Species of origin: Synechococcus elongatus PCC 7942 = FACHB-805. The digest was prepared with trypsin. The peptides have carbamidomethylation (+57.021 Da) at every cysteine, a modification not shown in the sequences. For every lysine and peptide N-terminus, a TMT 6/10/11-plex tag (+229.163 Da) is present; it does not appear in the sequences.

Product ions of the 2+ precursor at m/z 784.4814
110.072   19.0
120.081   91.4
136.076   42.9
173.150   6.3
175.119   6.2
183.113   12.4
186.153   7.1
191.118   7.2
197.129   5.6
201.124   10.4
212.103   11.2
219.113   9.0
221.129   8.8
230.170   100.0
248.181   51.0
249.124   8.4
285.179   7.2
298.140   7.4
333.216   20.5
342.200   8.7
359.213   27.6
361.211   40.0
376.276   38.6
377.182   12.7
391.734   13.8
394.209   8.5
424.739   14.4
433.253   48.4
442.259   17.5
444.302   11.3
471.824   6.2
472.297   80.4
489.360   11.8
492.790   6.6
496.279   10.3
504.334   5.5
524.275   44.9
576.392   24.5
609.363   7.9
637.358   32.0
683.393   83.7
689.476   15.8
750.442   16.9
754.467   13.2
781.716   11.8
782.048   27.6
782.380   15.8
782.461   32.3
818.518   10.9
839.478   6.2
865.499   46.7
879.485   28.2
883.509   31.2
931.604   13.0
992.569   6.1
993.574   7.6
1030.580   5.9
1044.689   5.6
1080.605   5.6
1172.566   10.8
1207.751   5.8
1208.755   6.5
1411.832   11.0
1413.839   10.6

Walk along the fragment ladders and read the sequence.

For precursor m/z 784.4814 and charge 2+: neutral mass 1566.948 Da.

y ladder (C-terminus first), start = water + proton (19.018):
y1 376.276: +357.258 = K(+229.16)
y2 489.360: +113.084 = L/I
y3 576.392: +87.032 = S
y4 689.476: +113.084 = L/I
y5 818.518: +129.042 = E
y6 931.604: +113.086 = L/I
y7 1044.689: +113.085 = L/I
y8 1207.751: +163.062 = Y
From the final y ion to the full peptide (MH+): 360.20 = M with the terminal +229.16

b series, read from the N-terminus, beginning at a proton (1.007):
b1 361.211: +360.204 = M with the terminal +229.16
b2 524.275: +163.064 = Y
b3 637.358: +113.083 = L/I
b4 750.442: +113.084 = L/I
b5 879.485: +129.043 = E
b6 992.569: +113.084 = L/I
Remainder from the last b ion to MH+ minus water: 557.38 = an open gap

The sequence assigned to this spectrum is MYILEISLK, and its computed mass is 1566.946 Da. Telling L from I takes more than these masses.

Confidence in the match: 99%
Peak assignments:
* 136.076 = immonium Y
* 230.170 = whole tag
* 333.216 = a1
* 361.211 = b1
* 376.276 = y1
* 489.360 = y2
* 496.279 = a2
* 524.275 = b2
* 576.392 = y3
* 609.363 = a3
* 637.358 = b3
* 689.476 = y4
* 750.442 = b4
* 818.518 = y5
* 879.485 = b5
* 931.604 = y6
* 992.569 = b6
* 993.574 = b6 iso1
* 1044.689 = y7
* 1207.751 = y8
* 1208.755 = y8 iso1